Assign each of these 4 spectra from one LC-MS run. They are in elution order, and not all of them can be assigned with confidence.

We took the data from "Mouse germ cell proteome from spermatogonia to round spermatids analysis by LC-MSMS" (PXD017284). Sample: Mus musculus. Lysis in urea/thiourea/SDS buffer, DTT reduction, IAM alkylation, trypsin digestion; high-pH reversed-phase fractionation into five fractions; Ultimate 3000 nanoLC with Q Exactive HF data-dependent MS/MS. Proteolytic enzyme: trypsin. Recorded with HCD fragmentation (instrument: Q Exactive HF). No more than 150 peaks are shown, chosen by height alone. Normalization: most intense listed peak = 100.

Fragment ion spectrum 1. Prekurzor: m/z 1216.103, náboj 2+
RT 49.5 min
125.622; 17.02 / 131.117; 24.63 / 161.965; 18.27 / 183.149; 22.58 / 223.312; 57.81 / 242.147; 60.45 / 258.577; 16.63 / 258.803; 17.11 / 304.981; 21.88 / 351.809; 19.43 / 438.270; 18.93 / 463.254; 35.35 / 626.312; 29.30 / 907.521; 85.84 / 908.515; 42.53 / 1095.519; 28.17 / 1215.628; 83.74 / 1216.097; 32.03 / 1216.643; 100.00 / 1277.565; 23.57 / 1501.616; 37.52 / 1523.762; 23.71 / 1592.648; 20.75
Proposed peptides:
1) LQPLLNHLSHSYTGQDYSTQK isolated at M+1 (prob. 60%)
Assignments: 242.147 [b2] | 438.270 [internal-PLLN] | 463.254 [y4] | 626.312 [y5] | 1277.565 [y11]

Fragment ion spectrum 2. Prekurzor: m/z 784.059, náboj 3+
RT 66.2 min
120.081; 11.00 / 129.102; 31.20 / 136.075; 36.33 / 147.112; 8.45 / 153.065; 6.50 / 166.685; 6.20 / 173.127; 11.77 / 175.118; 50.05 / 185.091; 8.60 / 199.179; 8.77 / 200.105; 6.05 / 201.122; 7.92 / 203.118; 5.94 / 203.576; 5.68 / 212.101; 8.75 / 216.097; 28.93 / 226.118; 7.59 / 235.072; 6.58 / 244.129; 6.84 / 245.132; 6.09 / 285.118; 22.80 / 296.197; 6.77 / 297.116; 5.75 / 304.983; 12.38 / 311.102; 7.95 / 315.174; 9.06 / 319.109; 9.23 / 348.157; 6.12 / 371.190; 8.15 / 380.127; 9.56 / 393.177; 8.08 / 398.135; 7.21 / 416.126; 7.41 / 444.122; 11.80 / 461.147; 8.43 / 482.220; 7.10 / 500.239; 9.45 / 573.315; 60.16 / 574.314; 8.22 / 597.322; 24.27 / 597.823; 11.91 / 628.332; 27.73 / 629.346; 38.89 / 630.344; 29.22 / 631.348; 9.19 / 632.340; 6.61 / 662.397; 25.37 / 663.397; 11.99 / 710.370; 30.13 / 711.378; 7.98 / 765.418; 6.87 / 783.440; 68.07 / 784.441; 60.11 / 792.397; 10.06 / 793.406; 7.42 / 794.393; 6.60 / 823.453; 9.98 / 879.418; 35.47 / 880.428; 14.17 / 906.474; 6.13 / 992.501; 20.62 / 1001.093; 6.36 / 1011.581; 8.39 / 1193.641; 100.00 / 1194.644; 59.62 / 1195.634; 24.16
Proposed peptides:
1) QSSLTQYM[Oxidation]SIPSSVIHPAMVR isolated at M+2 (prob. 90%)
Calculated monoisotopic mass: 2347.1664 Da | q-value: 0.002 | Source protein: Translation initiation factor eIF2B subunit delta (Eif2b4, Q61749)
Assignments: 136.075 [imm. Y] | 173.127 [internal-SL-CO] | 175.118 [y1] | 185.091 [internal-PS] | 201.122 [internal-SL] | 203.118 [y3++] | 216.097 [b2] | 235.072 [internal-M[Oxidation]S] | 285.118 [b3-H2O] | 311.102 [internal-YM[Oxidation]] | 348.157 [internal-M[Oxidation]SI] | 371.190 [internal-PSSV] | 380.127 [internal-YM[Oxidation]S-H2O] | 393.177 [internal-TQY] | 398.135 [internal-YM[Oxidation]S] | 500.239 [b5-NH3] | 573.315 [y5] | 574.314 [y5 M+1] | 597.322 [y11++] | 597.823 [y11++ M+1] | 710.370 [y6] | 711.378 [y6 M+1] | 823.453 [y7] | 879.418 [b16-H2O++] | 1193.641 [y11] | 1194.644 [y11 M+1]

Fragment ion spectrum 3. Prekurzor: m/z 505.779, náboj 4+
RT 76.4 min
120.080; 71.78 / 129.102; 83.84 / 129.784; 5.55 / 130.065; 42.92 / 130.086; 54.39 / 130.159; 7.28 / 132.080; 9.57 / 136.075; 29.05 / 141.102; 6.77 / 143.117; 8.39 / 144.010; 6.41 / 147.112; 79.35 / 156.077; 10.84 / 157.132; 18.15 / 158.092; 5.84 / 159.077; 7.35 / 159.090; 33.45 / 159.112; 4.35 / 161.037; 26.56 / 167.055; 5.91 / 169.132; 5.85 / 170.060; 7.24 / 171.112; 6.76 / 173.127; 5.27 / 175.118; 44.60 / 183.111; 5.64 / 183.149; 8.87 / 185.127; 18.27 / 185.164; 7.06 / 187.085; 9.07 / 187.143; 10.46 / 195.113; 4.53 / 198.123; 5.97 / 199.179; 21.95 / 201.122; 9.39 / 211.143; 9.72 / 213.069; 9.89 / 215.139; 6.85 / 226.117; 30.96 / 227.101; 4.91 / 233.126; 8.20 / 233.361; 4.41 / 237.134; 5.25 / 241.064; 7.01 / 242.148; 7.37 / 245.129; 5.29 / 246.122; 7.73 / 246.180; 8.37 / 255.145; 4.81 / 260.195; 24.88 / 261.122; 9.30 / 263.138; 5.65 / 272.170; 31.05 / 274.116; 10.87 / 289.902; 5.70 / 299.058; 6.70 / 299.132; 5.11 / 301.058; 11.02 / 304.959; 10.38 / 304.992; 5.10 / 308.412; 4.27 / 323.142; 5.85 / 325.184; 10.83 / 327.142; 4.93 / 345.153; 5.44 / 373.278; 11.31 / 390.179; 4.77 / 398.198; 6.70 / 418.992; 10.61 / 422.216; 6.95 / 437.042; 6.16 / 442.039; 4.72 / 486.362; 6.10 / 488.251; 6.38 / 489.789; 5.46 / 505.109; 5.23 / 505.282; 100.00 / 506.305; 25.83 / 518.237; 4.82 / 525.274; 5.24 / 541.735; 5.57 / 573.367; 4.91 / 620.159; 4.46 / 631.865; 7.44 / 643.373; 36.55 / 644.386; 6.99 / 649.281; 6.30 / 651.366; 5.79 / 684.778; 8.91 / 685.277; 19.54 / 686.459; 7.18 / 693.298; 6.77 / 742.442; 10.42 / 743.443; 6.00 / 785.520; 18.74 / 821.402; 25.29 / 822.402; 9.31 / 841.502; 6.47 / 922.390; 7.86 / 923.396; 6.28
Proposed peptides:
1) IASWADIVNAHVVPGSGVVK isolated at M+1 (prob. 90%)
Calculated monoisotopic mass: 2018.0949 Da | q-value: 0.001 | Source protein: Uridine 5'-monophosphate synthase (Umps, P13439)
Assignments: 129.102 [y1-H2O] | 130.086 [y1-NH3] | 147.112 [y1] | 157.132 [a2] | 159.090 [imm. W] | 173.127 [y3++] | 185.127 [b2] | 246.180 [y2] | 299.132 [internal-PGSG] | 323.142 [internal-NAH] | 327.142 [internal-ASW-H2O] | 345.153 [internal-ASW] | 398.198 [internal-PGSGV] | 489.789 [y10++] | 631.865 [y13++] | 643.373 [y7] | 742.442 [y8] | 743.443 [y8 M+1] | 841.502 [y9]

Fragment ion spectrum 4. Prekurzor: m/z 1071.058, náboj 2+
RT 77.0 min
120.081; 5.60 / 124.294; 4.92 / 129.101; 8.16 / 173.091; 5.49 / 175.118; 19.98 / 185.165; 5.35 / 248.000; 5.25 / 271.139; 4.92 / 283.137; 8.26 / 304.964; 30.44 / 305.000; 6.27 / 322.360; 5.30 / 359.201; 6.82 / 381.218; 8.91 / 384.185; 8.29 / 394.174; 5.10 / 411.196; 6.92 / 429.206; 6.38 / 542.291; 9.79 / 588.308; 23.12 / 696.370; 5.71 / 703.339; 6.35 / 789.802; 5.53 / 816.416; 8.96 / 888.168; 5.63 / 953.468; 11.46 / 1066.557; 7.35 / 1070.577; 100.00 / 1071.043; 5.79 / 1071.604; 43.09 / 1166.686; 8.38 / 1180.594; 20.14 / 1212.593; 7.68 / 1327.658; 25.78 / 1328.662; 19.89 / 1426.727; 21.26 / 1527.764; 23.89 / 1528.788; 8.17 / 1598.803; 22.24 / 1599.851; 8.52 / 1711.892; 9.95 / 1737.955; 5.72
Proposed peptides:
1) AAQSALATVFNLHLDQTPSR isolated at M+1 (prob. 99%)
Calculated monoisotopic mass: 2139.1073 Da | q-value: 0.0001 | Source protein: Double-stranded RNA-specific editase 1 (Adarb1, Q91ZS8)
Assignments: 120.081 [imm. F] | 173.091 [internal-AT] | 175.118 [y1] | 271.139 [b3] | 359.201 [y3] | 411.196 [b5-H2O] | 429.206 [b5] | 542.291 [b6] | 588.308 [y5] | 696.370 [b8-H2O] | 703.339 [y6] | 816.416 [y7] | 953.468 [y8] | 1066.557 [y9] | 1180.594 [y10] | 1327.658 [y11] | 1328.662 [y11 M+1] | 1426.727 [y12] | 1527.764 [y13] | 1598.803 [y14] | 1711.892 [y15]